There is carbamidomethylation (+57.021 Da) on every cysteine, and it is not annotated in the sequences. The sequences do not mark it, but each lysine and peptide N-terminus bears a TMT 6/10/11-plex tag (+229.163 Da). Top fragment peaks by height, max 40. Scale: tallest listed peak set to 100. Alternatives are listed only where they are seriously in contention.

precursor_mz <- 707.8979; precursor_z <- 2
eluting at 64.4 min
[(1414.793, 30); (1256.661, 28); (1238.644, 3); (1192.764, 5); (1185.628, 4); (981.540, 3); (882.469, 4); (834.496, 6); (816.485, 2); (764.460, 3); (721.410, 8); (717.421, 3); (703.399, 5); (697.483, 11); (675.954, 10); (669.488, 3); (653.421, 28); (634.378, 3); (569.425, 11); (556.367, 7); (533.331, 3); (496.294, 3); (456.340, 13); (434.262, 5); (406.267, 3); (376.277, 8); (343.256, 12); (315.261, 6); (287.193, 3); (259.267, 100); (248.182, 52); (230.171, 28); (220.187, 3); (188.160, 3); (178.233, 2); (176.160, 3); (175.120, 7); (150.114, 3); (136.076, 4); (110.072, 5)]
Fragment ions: 175.120 -> y1+; 882.469 -> y8+; 981.540 -> y9+; 287.193 -> b1+; 434.262 -> b2+; 533.331 -> b3+; 634.378 -> b4+; 721.410 -> b5+; 834.496 -> b6+; 703.399 -> b5-H2O+; 816.485 -> b6-H2O+; 406.267 -> a2+; 1414.793 -> p+; 136.076 -> Y immonium; 230.171 -> whole tag
Candidates:
* GFVTSLYGSVR - 90%
Calculated monoisotopic mass: 1413.7819 Da; Precursor error: -0.5 ppm; Bonds covered: 7 of 10; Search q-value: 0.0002; Measured neutral mass: 1413.781 Da

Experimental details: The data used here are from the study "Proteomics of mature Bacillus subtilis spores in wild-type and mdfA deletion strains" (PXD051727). Material from Bacillus subtilis PY79 was analysed. The sample: strain: PY79; material: mature spores; extract: high pH reversed-phase peptide fraction; fraction: 8. Digestion: trypsin. Source instrument: Orbitrap Fusion.